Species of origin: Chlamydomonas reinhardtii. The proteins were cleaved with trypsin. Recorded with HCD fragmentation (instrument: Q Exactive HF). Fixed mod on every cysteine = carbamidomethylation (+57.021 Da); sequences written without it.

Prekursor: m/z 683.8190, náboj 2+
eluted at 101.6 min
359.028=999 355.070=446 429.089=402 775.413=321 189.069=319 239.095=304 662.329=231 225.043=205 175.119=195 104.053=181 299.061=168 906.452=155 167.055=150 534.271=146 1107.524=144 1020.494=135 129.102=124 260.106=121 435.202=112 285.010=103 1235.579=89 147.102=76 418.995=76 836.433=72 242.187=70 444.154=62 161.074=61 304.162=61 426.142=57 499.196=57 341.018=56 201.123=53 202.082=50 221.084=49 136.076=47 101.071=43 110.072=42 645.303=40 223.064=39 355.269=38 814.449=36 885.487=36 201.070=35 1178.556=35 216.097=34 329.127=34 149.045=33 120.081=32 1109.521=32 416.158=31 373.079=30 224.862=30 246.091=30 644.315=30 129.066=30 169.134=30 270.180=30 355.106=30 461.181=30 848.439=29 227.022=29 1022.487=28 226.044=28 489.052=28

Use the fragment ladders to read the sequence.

For the precursor at m/z 683.8190 in charge state 2+, the neutral mass is 1365.623 Da.

y ladder from the C-terminus, baseline water + proton = 19.018:
y1 175.119: +156.101 = R
y2 304.162: +129.043 = E
y3 435.202: +131.040 = M
y4 534.271: +99.069 = V
y5 662.329: +128.058 = Q
y6 775.413: +113.084 = L/I
y7 906.452: +131.039 = M
y8 1020.494: +114.042 = N
y9 1107.524: +87.030 = S
y10 1178.556: +71.032 = A
y11 1235.579: +57.023 = G
Delta (MH+ - last y): 131.05 = M

Beginning at a proton (1.007), read the b ions from the N-terminus:
b2 189.069: +188.062 = maybe G + M, or S + T; order not shown
b3 260.106: +71.037 = A
b5 461.181: +201.075 = maybe N + S; order not shown

The peptide comes out as MGASNMLQVMER, calculated mass 1365.620 Da. Note that the steps do not separate L from I.

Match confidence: 99%
Assignments:
| m/z | ion |
|---|---|
| 101.071 | immonium Q |
| 104.053 | immonium M |
| 161.074 | a2 |
| 175.119 | y1 |
| 189.069 | b2 |
| 216.097 | internal-GAS |
| 260.106 | b3 |
| 304.162 | y2 |
| 329.127 | b4-H2O |
| 435.202 | y3 |
| 444.154 | b5-NH3 |
| 461.181 | b5 |
| 534.271 | y4 |
| 644.315 | y5-H2O |
| 645.303 | y5-NH3 |
| 662.329 | y5 |
| 775.413 | y6 |
| 906.452 | y7 |
| 1020.494 | y8 |
| 1107.524 | y9 |
| 1178.556 | y10 |
| 1235.579 | y11 |